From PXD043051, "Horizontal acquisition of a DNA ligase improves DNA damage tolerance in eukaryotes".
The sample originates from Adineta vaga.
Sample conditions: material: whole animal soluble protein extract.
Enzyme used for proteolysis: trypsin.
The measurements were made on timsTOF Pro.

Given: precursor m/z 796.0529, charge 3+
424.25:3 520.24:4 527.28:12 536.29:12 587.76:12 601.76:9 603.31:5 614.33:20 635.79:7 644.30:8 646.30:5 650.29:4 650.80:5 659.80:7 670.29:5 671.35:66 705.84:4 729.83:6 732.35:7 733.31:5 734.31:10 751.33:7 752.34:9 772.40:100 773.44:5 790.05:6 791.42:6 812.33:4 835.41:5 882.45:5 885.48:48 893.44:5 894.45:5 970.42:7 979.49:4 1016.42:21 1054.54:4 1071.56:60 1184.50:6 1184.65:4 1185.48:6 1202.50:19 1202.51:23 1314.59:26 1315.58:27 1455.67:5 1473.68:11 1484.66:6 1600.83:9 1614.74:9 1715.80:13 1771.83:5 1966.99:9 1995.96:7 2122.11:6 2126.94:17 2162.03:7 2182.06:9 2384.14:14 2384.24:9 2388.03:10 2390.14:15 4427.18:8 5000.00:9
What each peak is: 527.28 y_8-18(2+), 536.29 y_8(2+), 601.76 b_10(2+), 614.33 y_4, 671.35 y_5, 733.31 b_6, 751.33 b_12(2+), 772.40 y_6, 790.05 precursor-18(3+), 885.48 y_7, 1016.42 b_9, 1054.54 y_8-17, 1071.56 y_8, 1184.50 b_10-18, 1184.65 y_9, 1185.48 b_10-17, 1202.50 b_10, 1315.58 b_11, 1614.74 b_13, 1715.80 b_14, 2182.06 y_17
Putative IDs:
- GFNYHNGPEWLWLTGYYIR (confidence 0.99)
Chemical formula: C116H152N28O28; Calculated mass: 2385.1331 Da; Error: +1.6 ppm; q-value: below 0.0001; Precursor neutral mass: 2385.137 Da; Order taken from the database: G1-F2, N3-N6, G7-E9, Y16-R19